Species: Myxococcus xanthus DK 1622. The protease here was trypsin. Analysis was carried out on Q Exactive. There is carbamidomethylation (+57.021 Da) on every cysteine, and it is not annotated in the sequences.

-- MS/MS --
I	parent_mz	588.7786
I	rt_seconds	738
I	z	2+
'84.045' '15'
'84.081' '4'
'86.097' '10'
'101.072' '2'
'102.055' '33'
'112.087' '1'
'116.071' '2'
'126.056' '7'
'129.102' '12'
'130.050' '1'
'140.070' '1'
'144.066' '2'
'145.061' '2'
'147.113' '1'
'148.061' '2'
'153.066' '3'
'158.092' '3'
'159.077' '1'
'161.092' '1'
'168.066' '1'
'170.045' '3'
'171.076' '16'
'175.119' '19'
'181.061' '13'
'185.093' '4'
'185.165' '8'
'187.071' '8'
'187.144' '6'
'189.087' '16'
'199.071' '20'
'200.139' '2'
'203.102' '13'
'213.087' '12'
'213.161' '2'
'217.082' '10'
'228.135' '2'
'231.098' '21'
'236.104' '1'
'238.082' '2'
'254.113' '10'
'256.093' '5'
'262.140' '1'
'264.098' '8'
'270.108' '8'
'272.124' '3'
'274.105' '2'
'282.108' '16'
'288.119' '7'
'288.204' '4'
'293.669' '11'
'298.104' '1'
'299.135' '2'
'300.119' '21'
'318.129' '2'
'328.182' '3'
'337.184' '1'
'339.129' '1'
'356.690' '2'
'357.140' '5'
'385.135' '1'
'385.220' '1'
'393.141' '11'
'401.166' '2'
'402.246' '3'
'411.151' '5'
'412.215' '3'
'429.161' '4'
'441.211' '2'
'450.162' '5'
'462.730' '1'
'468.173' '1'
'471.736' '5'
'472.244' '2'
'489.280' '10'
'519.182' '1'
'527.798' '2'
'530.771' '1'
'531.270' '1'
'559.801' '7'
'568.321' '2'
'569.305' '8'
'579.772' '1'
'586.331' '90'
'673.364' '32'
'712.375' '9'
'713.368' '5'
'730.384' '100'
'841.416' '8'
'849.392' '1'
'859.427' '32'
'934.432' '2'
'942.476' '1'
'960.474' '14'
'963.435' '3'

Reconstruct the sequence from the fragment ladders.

Precursor m/z 588.7786, charge 2+, neutral mass 1175.543 Da.

Stepping through the y ions from the C-terminus, beginning from water plus a proton (19.018):
y1 175.119: +156.101 = R
y2 288.204: +113.085 = L/I
y3 402.246: +114.042 = N
y4 489.280: +87.034 = S
y5 586.331: +97.051 = P
y6 673.364: +87.033 = S
y7 730.384: +57.020 = G
y8 859.427: +129.043 = E
y9 960.474: +101.047 = T
Last y ion to whole peptide (MH+): 216.08 = a gap (could be D + T, or E + S, in either order)

The b series goes from the N-terminus, and its starting value is a proton (1.007):
b2 217.082: +216.075 = a gap (could be D + T, or E + S, in either order)
b3 318.129: +101.047 = T

That gives <gap 216.075>TEGSPSNLR; these steps do not settle the rest. Leu and Ile weigh the same, so both are written L.

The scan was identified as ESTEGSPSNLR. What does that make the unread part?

216.075 = ES (calculated 216.075)
Calculated mass 1175.542 Da; observed 1175.543 Da.

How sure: 0.99
Fragment ions: 84.045 = immonium E-H2O, 86.097 = immonium L/I, 102.055 = a1, 112.087 = immonium R-NH3, 145.061 = int GS, 158.092 = y1-NH3, 159.077 = int EG-CO, 175.119 = y1, 185.093 = int SP, 187.071 = int EG, 189.087 = a2, 199.071 = b2-H2O, 200.139 = int NL-CO, 203.102 = int TE-CO, 213.087 = int TE-H2O, 217.082 = b2, 228.135 = int NL, 231.098 = int TE, 254.113 = int SPS-H2O, 256.093 = int EGS-H2O, 270.108 = int TEG-H2O, 272.124 = int SPS, 274.105 = int EGS, 288.119 = int TEG, 288.204 = y2, 293.669 = y5++, 299.135 = int PSN, 300.119 = b3-H2O, 318.129 = b3, 328.182 = y6-H2O++, 337.184 = y6++, 356.690 = y7-H2O++, 385.220 = y3-NH3, 402.246 = y3, 429.161 = b4-H2O, 471.736 = y9-H2O++, 489.280 = y4, 568.321 = y5-H2O, 569.305 = y5-NH3, 579.772 = p-H2O++, 586.331 = y5, 673.364 = y6, 712.375 = y7-H2O, 730.384 = y7, 841.416 = y8-H2O, 859.427 = y8, 960.474 = y9